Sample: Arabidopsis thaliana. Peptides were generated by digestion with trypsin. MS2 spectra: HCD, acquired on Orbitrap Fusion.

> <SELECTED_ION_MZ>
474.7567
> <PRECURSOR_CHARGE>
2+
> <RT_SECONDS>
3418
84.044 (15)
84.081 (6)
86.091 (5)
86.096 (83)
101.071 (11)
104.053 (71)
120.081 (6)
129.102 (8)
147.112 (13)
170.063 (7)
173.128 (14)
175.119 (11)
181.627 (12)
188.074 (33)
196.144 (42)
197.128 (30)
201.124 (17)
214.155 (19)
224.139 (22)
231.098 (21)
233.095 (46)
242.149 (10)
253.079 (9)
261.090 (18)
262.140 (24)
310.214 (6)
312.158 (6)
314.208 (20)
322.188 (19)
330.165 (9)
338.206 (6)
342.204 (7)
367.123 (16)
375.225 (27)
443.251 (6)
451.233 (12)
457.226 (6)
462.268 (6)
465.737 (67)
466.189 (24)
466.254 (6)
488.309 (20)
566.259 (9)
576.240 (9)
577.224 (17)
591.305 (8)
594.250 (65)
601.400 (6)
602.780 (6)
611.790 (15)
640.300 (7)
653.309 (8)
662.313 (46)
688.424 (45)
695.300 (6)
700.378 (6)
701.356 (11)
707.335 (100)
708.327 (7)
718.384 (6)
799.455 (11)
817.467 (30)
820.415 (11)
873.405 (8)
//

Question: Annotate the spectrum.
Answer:
147.112,y_1+ +K
262.140,y_2+ +D
375.225,y_3+ +L
488.309,y_4+ +L
688.424,y_6+ +SL
817.467,y_7+ +E
261.090,b_2+ +ME
129.102,y_1-H2O+
799.455,y_7-H2O+
233.095,a_2+
312.158,int. ESL-H2O
314.208,int. SLL
330.165,int. ESL
342.204,int. LLD
443.251,int. ESLL
84.044,imm. E-H2O
84.081,imm. K-NH3
86.096,imm. L/I
104.053,imm. M

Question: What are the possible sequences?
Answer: MESLLLDK
Conf.: 0.99
Close rivals: nothing close

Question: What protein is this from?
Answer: Protein CASP (CASP, Q9LS42), residues 408 to 415 (other genes whose proteins hold it: 2).

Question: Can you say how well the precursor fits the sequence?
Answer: The computed m/z is 474.7572; the error is therefore -1.0 ppm.